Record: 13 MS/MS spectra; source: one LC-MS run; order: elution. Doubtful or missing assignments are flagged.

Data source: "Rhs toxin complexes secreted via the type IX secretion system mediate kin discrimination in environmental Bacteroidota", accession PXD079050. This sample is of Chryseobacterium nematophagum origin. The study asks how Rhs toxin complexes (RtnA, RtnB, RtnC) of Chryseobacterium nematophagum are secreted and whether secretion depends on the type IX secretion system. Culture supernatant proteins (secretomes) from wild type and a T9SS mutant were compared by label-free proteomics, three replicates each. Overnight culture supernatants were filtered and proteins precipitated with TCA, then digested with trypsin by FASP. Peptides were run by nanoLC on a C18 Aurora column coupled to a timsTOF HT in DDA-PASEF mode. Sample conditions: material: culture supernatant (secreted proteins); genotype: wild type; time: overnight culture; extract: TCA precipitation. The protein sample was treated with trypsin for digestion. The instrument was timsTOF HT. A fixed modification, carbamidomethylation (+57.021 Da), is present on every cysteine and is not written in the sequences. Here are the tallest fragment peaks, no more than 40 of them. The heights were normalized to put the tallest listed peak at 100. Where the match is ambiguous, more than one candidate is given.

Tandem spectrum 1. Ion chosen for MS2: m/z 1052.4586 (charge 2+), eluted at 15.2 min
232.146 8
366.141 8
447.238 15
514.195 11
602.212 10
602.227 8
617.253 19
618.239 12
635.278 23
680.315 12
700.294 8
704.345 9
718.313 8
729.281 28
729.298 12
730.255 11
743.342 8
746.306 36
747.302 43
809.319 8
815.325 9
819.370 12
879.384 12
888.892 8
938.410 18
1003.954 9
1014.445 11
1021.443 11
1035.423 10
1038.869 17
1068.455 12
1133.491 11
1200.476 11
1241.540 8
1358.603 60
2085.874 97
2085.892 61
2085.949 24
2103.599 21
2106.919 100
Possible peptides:
1. NNTSNSQPQNNSNQQ[Deamidated]QSGR	speculative, 30%
2. NNTSNSQPQNN[Deamidated]SNQQQSGR	speculative, 15%
3. NNTSNSQPQNNSNQ[Deamidated]QQSGR	speculative, 15%
4. NNTSNSQPQN[Deamidated]NSNQQQSGR	speculative, 10%
5. something unlisted	speculative, 30%
Same sequence; the site is what is uncertain.
Observed mass: 2102.903 Da
Peak identities (top candidate): 514.195 = b5-NH3+; 718.313 = a7+; 729.281 = b7-NH3+; 746.306 = b7+; 879.384 = y16-NH3++; 938.410 = y17++; 1133.491 = y10+; 1358.603 = y12+

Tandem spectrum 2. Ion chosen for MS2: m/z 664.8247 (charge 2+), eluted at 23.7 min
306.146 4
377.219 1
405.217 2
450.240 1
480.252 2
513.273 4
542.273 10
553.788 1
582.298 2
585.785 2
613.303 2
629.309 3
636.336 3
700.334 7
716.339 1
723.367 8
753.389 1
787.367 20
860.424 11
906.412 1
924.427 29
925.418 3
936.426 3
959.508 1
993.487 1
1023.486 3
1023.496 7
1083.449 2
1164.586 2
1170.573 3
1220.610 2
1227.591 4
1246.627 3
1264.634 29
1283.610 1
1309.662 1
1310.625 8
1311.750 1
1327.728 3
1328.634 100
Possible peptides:
1. TGFVHSSYGM[Oxidation]VK	firm, 99%
Modifications: oxidation on M10
Error: +8.9 ppm
Source protein: DUF4843 domain-containing protein (D1632_03605, A0A3M7LHJ0)
Observed mass: 1327.635 Da
Order not shown by the fragments: V11-K12
Peak identities: 306.146 = b3+; 377.219 = a4+; 405.217 = b4+; 450.240 = y4+; 542.273 = b5+; 553.788 = y10-CH4SO++; 585.785 = y10++; 613.303 = y5+; 629.309 = b6+; 636.336 = y6-CH4SO+; 700.334 = y6+; 716.339 = b7+; 723.367 = y7-CH4SO+; 787.367 = y7+; 860.424 = y8-CH4SO+; 906.412 = y8-H2O+; 924.427 = y8+; 936.426 = b9+; 1023.496 = y9+; 1083.449 = b10+; 1170.573 = y10+; 1227.591 = y11+; 1328.634 = precursor+

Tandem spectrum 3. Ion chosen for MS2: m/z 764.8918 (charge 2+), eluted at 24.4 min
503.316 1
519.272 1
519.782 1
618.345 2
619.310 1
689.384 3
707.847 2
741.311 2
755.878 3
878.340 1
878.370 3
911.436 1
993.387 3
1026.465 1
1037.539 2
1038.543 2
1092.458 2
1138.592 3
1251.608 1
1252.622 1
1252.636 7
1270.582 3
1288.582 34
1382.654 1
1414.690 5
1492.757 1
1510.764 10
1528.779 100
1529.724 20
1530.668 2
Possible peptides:
1. IYNTPNHAN[Deamidated]ATAIK	good, 90%
Modifications: deamidation on N9
Error: +0.6 ppm
Source protein: GEVED domain-containing protein (D1632_15945, A0A3M7LAN5)
Observed mass: 1527.769 Da
Order not shown by the fragments: I1-Y2, P5-H7, A10-I13
Peak identities: 503.316 = y5+; 519.272 = y10++; 618.345 = y6+; 689.384 = y7+; 755.878 = precursor-H2O++; 911.436 = b8+; 1026.465 = b9+; 1037.539 = y10+; 1038.543 = y10+ isotope; 1138.592 = y11+; 1252.622 = y12+; 1382.654 = b13+; 1528.779 = precursor+

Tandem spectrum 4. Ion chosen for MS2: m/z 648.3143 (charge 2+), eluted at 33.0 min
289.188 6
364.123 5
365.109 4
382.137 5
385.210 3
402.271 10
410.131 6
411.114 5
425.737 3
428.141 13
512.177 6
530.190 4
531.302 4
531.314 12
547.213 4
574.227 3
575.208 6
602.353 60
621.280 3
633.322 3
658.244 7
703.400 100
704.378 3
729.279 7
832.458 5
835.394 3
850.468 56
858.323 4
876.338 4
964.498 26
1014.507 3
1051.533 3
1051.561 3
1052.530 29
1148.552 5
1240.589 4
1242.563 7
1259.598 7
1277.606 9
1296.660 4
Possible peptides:
1. EN[Deamidated]SNFTAELAAK	tentative, 60%
2. ENSN[Deamidated]FTAELAAK	speculative, 20%
3. ENSNFTAELAAK picked at isotope +1	speculative, 5%
Observed mass: 1294.614 Da
Peak identities (top candidate): 289.188 = y3+; 385.210 = int(AELA); 402.271 = y4+; 425.737 = y8++; 428.141 = b4-H2O+; 531.314 = y5+; 575.208 = b5-H2O+; 602.353 = y6+; 703.400 = y7+; 832.458 = y8-H2O+; 850.468 = y8+; 876.338 = b8-H2O+; 1051.533 = y10+; 1148.552 = y11-H2O+

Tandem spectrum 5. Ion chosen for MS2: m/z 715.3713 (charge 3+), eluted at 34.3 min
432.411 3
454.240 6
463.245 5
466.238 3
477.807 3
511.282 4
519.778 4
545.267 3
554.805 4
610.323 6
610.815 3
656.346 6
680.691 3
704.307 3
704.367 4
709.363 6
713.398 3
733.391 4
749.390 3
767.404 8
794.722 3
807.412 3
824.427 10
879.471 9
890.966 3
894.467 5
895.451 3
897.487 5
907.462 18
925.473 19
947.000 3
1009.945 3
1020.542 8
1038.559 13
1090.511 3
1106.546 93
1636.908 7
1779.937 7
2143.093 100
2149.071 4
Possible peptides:
1. NHLTSLTGTLPN[Deamidated]YDNNKLK	speculative, 30%
2. NHLTSLTGTLPNYDNN[Deamidated]KLK	speculative, 15%
3. NHLTSLTGTLPNYDN[Deamidated]NKLK	speculative, 10%
4. something unlisted	tentative, 45%
Same sequence; the site is what is uncertain.
Observed mass: 2143.092 Da
Peak identities (top candidate): 454.240 = b9-H2O++; 463.245 = b9++; 466.238 = b4+; 519.778 = b10++; 545.267 = y9-NH3++; 610.323 = y10++; 709.363 = precursor-H2O+++; 713.398 = y6-H2O+; 749.390 = b7-H2O+; 767.404 = b7+; 824.427 = b8+; 894.467 = y7+; 907.462 = b9-H2O+; 925.473 = b9+; 947.000 = y17++; 1020.542 = b10-H2O+; 1038.559 = b10+; 1106.546 = y9+

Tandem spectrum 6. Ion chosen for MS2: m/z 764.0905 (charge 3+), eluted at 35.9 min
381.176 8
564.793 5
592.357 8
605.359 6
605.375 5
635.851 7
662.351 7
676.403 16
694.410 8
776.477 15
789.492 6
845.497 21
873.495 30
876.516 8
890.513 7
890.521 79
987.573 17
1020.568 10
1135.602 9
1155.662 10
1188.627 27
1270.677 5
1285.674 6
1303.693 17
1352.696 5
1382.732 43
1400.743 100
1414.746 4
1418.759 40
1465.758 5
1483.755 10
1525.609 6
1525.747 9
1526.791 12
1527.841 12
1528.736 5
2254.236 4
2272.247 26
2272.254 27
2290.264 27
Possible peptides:
1. VKVQHIANPPADGSSIAYT[Dehydrated]LVK	speculative, 35%
2. something unlisted	fair, 65%
Observed mass: 2289.250 Da
Peak identities: 381.176 = int(PPAD); 592.357 = b5+; 605.359 = y5+; 635.851 = b12++; 676.403 = y6+; 776.477 = b7+; 789.492 = y7+; 873.495 = b8-NH3+; 876.516 = y8+; 890.521 = b8+; 987.573 = b9+; 1020.568 = y10+; 1135.602 = y11+; 1155.662 = b11+; 1188.627 = y12-H2O+; 1270.677 = b12+; 1285.674 = y13-H2O+; 1303.693 = y13+; 1382.732 = y14-H2O+; 1400.743 = y14+; 1414.746 = b14+; 1483.755 = b15-H2O+; 2290.264 = precursor+

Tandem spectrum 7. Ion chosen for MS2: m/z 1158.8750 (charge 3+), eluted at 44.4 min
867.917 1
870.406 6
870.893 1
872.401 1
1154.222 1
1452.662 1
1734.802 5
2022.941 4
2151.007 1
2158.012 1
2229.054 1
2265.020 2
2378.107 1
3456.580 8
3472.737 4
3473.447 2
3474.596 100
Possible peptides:
1. AWMTHNLGADINQPANPPTQATTGN[Deamidated]YYQWGR	fair, 65%
2. AWMTHNLGADINQPANPPTQATTGNYYQWGR picked at isotope +1	speculative, 10%
3. something unlisted	speculative, 25%
Either deamidation, or the instrument picked a heavier isotope.
Observed mass: 3473.603 Da
Peak identities (top candidate): 867.917 = b16++; 870.893 = y15++; 872.401 = y6+; 1452.662 = b13+; 1734.802 = b16+; 2022.941 = y18+; 2151.007 = y19+; 2158.012 = b20+; 2229.054 = b21+; 2265.020 = y20+; 2378.107 = y21+; 3474.596 = precursor+

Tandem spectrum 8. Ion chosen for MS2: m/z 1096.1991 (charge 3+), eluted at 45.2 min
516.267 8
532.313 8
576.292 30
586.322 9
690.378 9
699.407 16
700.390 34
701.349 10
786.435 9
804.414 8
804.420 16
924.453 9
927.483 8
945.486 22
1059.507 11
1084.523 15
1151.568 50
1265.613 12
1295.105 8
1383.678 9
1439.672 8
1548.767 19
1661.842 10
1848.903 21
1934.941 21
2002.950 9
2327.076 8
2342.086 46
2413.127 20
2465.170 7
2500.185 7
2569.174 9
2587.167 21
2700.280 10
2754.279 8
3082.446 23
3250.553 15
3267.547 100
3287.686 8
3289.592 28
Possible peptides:
1. ISN[Deamidated]SIAISSAPNSSAFIDASSNPSYNGTTNIGK	fair, 80%
2. something unlisted	speculative, 20%
Observed mass: 3285.575 Da
Peak identities: 516.267 = b5+; 532.313 = y5+; 576.292 = y11++; 690.378 = y7+; 700.390 = b7+; 804.420 = y8+; 927.483 = b10-H2O+; 945.486 = b10+; 1151.568 = y11+; 1265.613 = y12+; 1383.678 = b15-H2O+; 1439.672 = y14+; 1548.767 = b16+; 1661.842 = b17+; 1934.941 = b20+; 2342.086 = y23+; 2413.127 = y24+; 2465.170 = b25-H2O+; 2500.185 = y25+; 2569.174 = y26-H2O+; 2587.167 = y26+; 2700.280 = y27+; 2754.279 = y28-NH3+

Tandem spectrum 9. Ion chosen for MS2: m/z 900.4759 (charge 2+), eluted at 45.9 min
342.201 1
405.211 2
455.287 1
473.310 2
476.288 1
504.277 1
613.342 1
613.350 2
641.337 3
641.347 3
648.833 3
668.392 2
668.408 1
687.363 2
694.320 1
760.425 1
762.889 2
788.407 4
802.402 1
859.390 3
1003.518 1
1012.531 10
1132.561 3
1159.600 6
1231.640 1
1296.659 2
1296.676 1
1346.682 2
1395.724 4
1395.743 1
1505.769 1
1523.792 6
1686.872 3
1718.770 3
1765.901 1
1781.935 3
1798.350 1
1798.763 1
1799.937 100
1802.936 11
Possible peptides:
1. IYQVHFPIDISNQ[Deamidated]PK	tentative, 55%
2. IYQVHFPIDISN[Deamidated]QPK	speculative, 25%
3. something unlisted	speculative, 20%
Same sequence; the site is what is uncertain.
Observed mass: 1798.937 Da
Peak identities (top candidate): 342.201 = int(IDI); 405.211 = b3+; 476.288 = a4+; 504.277 = b4+; 613.342 = a5+; 641.337 = b5+; 648.833 = y11++; 687.363 = y6+; 788.407 = b6+; 802.402 = y7+; 1012.531 = y9+; 1159.600 = y10+; 1296.659 = y11+; 1395.724 = y12+; 1505.769 = y13-H2O+; 1523.792 = y13+; 1686.872 = y14+; 1799.937 = precursor+

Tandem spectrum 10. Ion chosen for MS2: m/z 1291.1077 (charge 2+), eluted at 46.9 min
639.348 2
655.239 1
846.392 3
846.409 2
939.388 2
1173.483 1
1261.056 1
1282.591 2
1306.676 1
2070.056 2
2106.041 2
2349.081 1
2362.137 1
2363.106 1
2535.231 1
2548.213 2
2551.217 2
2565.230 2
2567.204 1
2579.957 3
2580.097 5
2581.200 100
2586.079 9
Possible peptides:
1. MSTGYDGNIYATSNAGNQFLQISK picked at isotope +1	tentative, 60%
2. something unlisted	tentative, 40%
Observed mass: 2580.201 Da (M+1 peak)
Peak identities: 655.239 = b6+; 939.388 = b9+; 1173.483 = b11+; 1306.676 = y12+; 2362.137 = y22+

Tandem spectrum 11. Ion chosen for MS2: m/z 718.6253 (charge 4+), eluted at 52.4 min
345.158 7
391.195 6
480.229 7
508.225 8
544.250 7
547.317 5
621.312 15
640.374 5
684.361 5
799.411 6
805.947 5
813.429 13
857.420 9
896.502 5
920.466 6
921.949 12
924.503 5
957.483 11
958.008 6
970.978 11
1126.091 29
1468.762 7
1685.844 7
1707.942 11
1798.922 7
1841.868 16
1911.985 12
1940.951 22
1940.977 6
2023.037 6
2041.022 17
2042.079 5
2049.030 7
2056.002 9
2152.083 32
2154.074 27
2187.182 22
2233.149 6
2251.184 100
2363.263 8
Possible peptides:
1. MVNYIPIEGM[Oxidation]VSQNVLNKIHN[Deamidated]IEAK	tentative, 40%
2. MVNYIPIEGM[Oxidation]VSQNVLN[Deamidated]KIHNIEAK	speculative, 30%
3. MVNYIPIEGM[Oxidation]VSQ[Deamidated]NVLNKIHNIEAK	speculative, 5%
4. something unlisted	speculative, 25%
Same sequence; the site is what is uncertain.
Observed mass: 2870.472 Da
Peak identities (top candidate): 345.158 = b3+; 391.195 = int(NYI); 480.229 = a4+; 508.225 = b4+; 621.312 = b5+; 640.374 = y11++; 813.429 = b7-H2O+; 1126.091 = y20++; 1707.942 = y15+; 1911.985 = y17+; 2023.037 = y18-H2O+; 2041.022 = y18+; 2187.182 = y20-CH4SO+; 2233.149 = y20-H2O+; 2251.184 = y20+

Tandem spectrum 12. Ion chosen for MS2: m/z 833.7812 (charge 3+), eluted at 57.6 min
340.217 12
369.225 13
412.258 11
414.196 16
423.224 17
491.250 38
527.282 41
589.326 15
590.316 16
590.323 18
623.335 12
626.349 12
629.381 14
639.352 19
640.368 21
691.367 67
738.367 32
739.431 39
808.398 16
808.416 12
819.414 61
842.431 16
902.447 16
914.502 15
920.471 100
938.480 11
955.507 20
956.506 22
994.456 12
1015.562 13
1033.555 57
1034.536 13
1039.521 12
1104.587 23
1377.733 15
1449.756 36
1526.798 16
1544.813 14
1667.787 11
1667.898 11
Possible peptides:
1. LINAN[Deamidated]IVDTPLETAITQTVN[Deamidated]GTAK	good, 85%
2. LIN[Deamidated]ANIVDTPLETAITQTVN[Deamidated]GTAK	speculative, 15%
Same sequence; the site is what is uncertain.
Modifications: deamidation on N5 and deamidation on N20
Error: +4.1 ppm
Source protein: RHS repeat protein (D1632_15390, A0A3M7L862)
Observed mass: 2498.322 Da
Order not shown by the fragments: L1-A4, D8-T9, P10-T13, N20-K24
Peak identities (top candidate): 412.258 = b4+; 414.196 = int(INAN[Deamidated]); 491.250 = y5+; 527.282 = b5+; 590.316 = y6+; 623.335 = b6-NH3+; 640.368 = b6+; 691.367 = y7+; 739.431 = b7+; 819.414 = y8+; 902.447 = y9-H2O+; 920.471 = y9+; 938.480 = b9-NH3+; 955.507 = b9+; 956.506 = b9+ isotope; 1015.562 = y10-H2O+; 1033.555 = y10+; 1034.536 = b10-H2O+; 1104.587 = y11+; 1377.733 = b13-H2O+; 1449.756 = b14-NH3+; 1526.798 = y15-H2O+; 1544.813 = y15+

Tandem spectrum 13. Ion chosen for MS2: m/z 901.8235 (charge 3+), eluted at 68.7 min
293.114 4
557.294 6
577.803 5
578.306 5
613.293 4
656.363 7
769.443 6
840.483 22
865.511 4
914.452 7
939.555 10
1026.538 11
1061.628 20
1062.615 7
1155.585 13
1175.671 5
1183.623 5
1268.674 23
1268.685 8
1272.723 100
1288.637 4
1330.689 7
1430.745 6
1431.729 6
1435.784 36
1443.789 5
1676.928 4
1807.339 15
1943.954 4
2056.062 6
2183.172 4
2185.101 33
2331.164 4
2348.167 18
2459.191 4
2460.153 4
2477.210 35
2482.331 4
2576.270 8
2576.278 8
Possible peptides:
1. LASPSTQ[Deamidated]LDIQIYPNPVTEILYVK	fair, 80%
2. something unlisted	speculative, 20%
Observed mass: 2702.449 Da
Peak identities: 557.294 = b6+; 865.511 = y7+; 914.452 = b9+; 1061.628 = y9+; 1155.585 = b11+; 1175.671 = y10+; 1268.674 = b12+; 1272.723 = y11+; 1431.729 = b13+; 1435.784 = y12+; 1676.928 = y14+